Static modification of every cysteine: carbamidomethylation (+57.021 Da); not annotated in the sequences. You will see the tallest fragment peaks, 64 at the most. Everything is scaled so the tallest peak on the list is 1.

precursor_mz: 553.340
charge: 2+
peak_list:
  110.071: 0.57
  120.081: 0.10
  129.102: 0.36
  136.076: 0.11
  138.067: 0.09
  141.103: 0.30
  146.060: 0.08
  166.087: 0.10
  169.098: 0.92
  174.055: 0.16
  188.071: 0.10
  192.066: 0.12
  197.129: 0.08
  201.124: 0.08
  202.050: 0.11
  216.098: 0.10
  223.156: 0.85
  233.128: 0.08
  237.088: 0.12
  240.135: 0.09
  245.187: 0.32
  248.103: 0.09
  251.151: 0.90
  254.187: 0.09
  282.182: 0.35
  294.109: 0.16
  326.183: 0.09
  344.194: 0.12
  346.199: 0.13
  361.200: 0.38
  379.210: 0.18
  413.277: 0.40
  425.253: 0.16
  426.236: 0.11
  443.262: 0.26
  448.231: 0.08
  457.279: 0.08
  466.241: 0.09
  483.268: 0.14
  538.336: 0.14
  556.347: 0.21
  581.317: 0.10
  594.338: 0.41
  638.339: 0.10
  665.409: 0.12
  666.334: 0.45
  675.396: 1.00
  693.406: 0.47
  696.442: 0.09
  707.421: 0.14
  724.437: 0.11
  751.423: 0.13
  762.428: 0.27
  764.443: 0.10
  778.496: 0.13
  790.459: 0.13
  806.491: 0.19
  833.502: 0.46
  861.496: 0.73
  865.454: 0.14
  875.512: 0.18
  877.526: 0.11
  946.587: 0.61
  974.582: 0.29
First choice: HLQSKVPAIL
Estimated probability: 0.99
Other candidates: nothing close
Mods: none | Molecular formula: C51H88N14O13 | Calculated mass: 1104.6655 Da | Share of listed intensity explained: 67% | Bonds covered: 8 of 9 | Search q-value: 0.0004 | Organism: Caenorhabditis elegans | Precursor neutral mass: 1104.665 Da | Order taken from the database: H1-L2
Peaks accounted for:
  110.071 Imm-H
  141.103 int(PA-CO)
  169.098 int(PA)
  197.129 int(VP)
  216.098 int(QS)
  223.156 a2
  245.187 y2
  251.151 b2
  282.182 int(PAI)
  326.183 int(QSK-H2O)
  344.194 int(QSK)
  361.200 b3-H2O
  379.210 b3
  413.277 y4
  443.262 int(QSKV)
  448.231 b4-H2O
  457.279 int(LQSK)
  466.241 b4
  594.338 b5
  665.409 a6
  675.396 b6-H2O
  693.406 b6
  790.459 b7
  833.502 a8
  861.496 b8
  946.587 a9
  974.582 b9

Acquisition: Sample origin: Caenorhabditis elegans. Experimental condition: strain: syp-4::ha(ie29); gfp::cosa-1(meIs8); genotype: HA-tagged SYP-4, GFP-tagged COSA-1; material: meiotic nuclei from germline; time: young adult (48 hours after L1); medium: peptone-enriched nematode growth medium with E. coli OP50; treatment: bait: anti-HA antibody (SYP-4::HA); extract: anti-HA immunoprecipitation, in-gel digestion. Digested with chymotrypsin.